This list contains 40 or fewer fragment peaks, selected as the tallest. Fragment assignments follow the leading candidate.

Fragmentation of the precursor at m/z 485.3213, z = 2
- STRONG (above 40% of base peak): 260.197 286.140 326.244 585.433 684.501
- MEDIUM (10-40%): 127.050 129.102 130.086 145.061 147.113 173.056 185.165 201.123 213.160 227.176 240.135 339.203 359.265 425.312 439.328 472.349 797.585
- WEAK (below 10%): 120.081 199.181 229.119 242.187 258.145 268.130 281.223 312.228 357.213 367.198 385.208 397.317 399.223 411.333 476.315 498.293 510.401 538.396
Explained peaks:
ion	m/z
y1-H2O	129.102
y1-NH3	130.086
a2	145.061
y1	147.113
b2	173.056
LV-CO internal	185.165
LL-CO internal	199.181
DL-CO internal	201.123
LV internal	213.160
LL internal	227.176
DL internal	229.119
y2-H2O	242.187
a3	258.145
y2	260.197
b3-H2O	268.130
b3	286.140
LVL internal	326.244
a4	357.213
y3	359.265
b4-H2O	367.198
b4	385.208
VLLV internal	425.312
LVLL internal	439.328
y4	472.349
precursor-H2O++	476.315
b5	498.293
y5	585.433
y6	684.501
y7	797.585
Top hit: GDLVLLVLK (confidence 99%)
Formula: C46H84N10O12; Matched intensity: 88%; Species: Dehalobacter restrictus; Precursor neutral mass: 968.628 Da

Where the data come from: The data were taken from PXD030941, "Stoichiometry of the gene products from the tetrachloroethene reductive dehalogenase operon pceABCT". Sample species: Dehalobacter restrictus. Protein digestion was performed with trypsin. The spectra come from Orbitrap Exploris 480, and fragmentation was by HCD.